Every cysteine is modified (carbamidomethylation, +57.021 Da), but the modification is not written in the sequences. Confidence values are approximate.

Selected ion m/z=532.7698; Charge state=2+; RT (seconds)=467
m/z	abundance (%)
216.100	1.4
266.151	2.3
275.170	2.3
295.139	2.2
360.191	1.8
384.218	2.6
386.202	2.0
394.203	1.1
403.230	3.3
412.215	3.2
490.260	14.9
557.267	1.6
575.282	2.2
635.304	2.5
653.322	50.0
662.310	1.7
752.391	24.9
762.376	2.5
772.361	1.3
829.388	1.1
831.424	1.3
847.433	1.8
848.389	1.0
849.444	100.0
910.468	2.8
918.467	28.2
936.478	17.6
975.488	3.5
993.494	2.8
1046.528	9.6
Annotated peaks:
275.170 y3 +GAK
403.230 y4 +Q
490.260 y5 +S
653.322 y6 +Y
752.391 y7 +V
849.444 y8 +P
936.478 y9 +S
993.494 y10 +G
216.100 b3 +AGS
412.215 b5 +PV
575.282 b6 +Y
662.310 b7 +S
386.202 y4-NH3
635.304 y6-H2O
831.424 y8-H2O
918.467 y9-H2O
975.488 y10-H2O
295.139 b4-H2O
394.203 b5-H2O
557.267 b6-H2O
772.361 b8-H2O
829.388 b9-H2O
360.191 int(PVY)
Proposed peptide: AGSPVYSQGAK, confident, 99%
Mods: none
Calculated monoisotopic mass: 1063.5298 Da
Intensity explained: 92%
Backbone bonds with an ion: 8 of 10
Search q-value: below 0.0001
Species: Akkermansia muciniphila
Observed mass: 1063.525 Da
Order not shown by the fragments: G9-K11

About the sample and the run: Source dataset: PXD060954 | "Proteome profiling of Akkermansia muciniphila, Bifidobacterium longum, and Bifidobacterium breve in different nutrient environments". The sample originates from Akkermansia muciniphila ATCC BAA-835. Sample details: strain: ATCC BAA-835; treatment: monoculture; medium: BHI base medium; material: cell pellet; time: 24 h. Protease used: trypsin. Instrument: timsTOF Pro.